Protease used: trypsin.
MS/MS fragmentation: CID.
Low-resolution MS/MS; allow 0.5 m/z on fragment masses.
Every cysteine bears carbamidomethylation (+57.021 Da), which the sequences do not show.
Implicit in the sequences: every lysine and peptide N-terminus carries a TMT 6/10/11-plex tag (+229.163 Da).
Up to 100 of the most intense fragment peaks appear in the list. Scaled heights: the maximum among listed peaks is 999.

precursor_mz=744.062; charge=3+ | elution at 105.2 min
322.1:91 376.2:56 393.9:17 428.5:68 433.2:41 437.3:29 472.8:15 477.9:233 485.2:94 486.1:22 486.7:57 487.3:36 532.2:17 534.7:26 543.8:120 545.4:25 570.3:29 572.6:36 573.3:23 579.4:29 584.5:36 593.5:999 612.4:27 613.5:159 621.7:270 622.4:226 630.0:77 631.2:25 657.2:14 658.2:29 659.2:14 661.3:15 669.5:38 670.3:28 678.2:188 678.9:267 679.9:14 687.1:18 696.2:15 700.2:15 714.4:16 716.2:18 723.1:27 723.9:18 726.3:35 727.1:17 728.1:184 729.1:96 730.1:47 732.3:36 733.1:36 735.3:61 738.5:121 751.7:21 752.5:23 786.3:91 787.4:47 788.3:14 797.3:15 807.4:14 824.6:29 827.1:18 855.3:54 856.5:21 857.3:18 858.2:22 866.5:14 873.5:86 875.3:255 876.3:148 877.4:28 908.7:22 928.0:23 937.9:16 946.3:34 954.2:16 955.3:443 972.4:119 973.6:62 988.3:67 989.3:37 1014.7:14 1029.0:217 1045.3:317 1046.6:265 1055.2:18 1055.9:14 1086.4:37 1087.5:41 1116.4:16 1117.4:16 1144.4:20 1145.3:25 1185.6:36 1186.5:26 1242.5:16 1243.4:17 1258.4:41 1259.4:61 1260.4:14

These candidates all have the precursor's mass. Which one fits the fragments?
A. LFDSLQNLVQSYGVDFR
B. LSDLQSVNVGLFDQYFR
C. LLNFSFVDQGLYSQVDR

Selected: B, LSDLQSVNVGLFDQYFR. Count the b and y ions that match: 5 for A, 21 for B and 2 for C.

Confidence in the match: very high
Ion assignments: 322.1 y2 | 485.2 y3 | 486.1 y3 M+1 | 543.8 b8++ | 545.4 b3 | 593.5 b9++ | 621.7 b10++ | 658.2 b4 | 659.2 b4 M+1 | 678.2 b11++ | 728.1 y5 | 729.1 y5 M+1 | 786.3 b5 | 787.4 b5 M+1 | 873.5 b14++ or b6 | 875.3 y6 | 876.3 y6 M+1 | 955.3 b15++ or b7-NH3 | 972.4 b7 | 973.6 b7 M+1 | 988.3 y7 | 989.3 y7 M+1 | 1029.0 b16++ | 1045.3 y8 | 1086.4 b8 | 1185.6 b9 | 1186.5 b9 M+1 | 1258.4 y10